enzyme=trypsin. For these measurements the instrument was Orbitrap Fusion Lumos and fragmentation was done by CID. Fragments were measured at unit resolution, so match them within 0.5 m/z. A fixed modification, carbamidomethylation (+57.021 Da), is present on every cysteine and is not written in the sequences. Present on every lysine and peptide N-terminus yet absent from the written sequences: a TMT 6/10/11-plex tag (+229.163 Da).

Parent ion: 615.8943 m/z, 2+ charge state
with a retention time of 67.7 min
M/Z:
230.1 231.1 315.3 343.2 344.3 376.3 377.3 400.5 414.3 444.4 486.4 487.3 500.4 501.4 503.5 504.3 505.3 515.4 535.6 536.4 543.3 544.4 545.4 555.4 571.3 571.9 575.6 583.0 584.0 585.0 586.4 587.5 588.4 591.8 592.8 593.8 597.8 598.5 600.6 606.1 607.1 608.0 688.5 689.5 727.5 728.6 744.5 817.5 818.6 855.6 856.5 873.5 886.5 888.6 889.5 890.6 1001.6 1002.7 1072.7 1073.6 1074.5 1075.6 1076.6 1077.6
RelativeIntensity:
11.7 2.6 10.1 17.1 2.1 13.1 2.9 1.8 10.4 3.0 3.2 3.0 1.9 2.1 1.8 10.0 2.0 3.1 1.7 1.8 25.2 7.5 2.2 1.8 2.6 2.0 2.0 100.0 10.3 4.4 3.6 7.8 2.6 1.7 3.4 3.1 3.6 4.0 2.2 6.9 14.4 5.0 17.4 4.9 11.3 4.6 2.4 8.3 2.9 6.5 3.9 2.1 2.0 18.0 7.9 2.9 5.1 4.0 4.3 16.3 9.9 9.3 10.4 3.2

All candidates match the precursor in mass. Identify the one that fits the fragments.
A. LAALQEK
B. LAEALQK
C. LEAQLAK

Answer: B
The matched b and y ions number 9 for A, 11 for B and 8 for C.

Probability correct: 98%
Annotated peaks:
315.3	a1
343.2	b1
376.3	y1
377.3	y1 iso1
414.3	b2
486.4	y2-18
504.3	y2
505.3	y2 iso1
515.4	a3
543.3	b3
544.4	b3 iso1
586.4	a4
607.1	precursor-18^2+
688.5	y4
689.5	y4 iso1
727.5	b5
728.6	b5 iso1
817.5	y5
818.6	y5 iso1
855.6	b6
856.5	b6 iso1
888.6	y6
889.5	y6 iso1